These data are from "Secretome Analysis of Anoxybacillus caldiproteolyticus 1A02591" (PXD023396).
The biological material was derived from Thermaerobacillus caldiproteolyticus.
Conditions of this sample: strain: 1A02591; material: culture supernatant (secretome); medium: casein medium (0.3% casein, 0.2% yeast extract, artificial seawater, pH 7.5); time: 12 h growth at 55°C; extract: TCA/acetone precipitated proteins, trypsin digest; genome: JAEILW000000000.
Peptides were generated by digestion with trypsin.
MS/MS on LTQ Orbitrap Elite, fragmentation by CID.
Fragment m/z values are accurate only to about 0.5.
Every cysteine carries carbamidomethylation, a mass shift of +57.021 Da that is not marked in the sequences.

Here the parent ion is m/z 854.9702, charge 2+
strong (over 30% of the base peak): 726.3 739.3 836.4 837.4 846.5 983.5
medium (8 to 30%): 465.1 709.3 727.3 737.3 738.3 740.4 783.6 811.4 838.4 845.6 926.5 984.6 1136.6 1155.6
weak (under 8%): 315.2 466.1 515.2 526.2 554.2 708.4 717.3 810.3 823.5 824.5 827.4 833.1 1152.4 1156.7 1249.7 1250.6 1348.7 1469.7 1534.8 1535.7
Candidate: NAVLRGDEAPIIVGER
Probability correct: 0.90
PTMs: none | Error: -0.5 ppm | Backbone bonds with an ion: 7 of 15 | From protein: Carbonic anhydrase/acetyltransferase-like protein (Isoleucine patch superfamily) (HNR31_001952, A0A7V9Z6Z7) | Protein positions: 39-54 | Observed mass: 1707.926 Da | Peptide ends: one end was not made by the enzyme | Order taken from the database: N1-R5, G6-D7, E8-A9, P10-I11, G14-E15
Labelled peaks: [(783.6, "y_7"), (983.5, "y_9"), (1155.6, "y_11"), (554.2, "b_5"), (726.3, "b_7"), (926.5, "b_9"), (1136.6, "b_11"), (1249.7, "b_12"), (1348.7, "b_13"), (1534.8, "b_15"), (708.4, "b_7-18"), (709.3, "b_7-17"), (837.4, "b_8-18"), (526.2, "a_5"), (827.4, "a_8"), (727.3, "b_7 13C"), (984.6, "y_9 13C"), (1156.7, "y_11 13C"), (1250.6, "b_12 13C"), (1535.7, "b_15 13C")]